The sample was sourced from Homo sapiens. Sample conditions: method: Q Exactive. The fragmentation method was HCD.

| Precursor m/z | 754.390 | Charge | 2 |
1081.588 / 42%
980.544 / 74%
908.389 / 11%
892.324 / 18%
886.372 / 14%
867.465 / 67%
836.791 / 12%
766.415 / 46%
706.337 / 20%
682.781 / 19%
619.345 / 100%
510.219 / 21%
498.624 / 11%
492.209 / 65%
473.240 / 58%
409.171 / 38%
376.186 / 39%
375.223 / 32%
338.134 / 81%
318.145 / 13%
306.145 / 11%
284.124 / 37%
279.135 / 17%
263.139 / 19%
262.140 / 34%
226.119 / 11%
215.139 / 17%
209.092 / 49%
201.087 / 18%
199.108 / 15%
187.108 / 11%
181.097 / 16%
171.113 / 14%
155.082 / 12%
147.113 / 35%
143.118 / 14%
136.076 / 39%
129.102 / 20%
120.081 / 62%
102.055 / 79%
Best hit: EPEATLTFPFLDK - 0.99
Calculated monoisotopic mass: 1506.7606 Da; From protein: LIM and calponin homology domains-containing protein 1 (LIMCH1, Q9UPQ0); Species: Homo sapiens; Observed mass: 1506.765 Da; Order taken from the database: E1-A4, P9-F10
Interpreted peaks:
147.113: y1
262.140: y2
375.223: y3
619.345: y5
766.415: y6
867.465: y7
980.544: y8
1081.588: y9
129.102: y1-H2O
209.092: b2-H2O
338.134: b3-H2O
409.171: b4-H2O
510.219: b5-H2O
102.055: a1
199.108: a2
201.087: internal-EA
215.139: internal-TL
376.186: internal-FLD
473.240: internal-PFLD
120.081: F immonium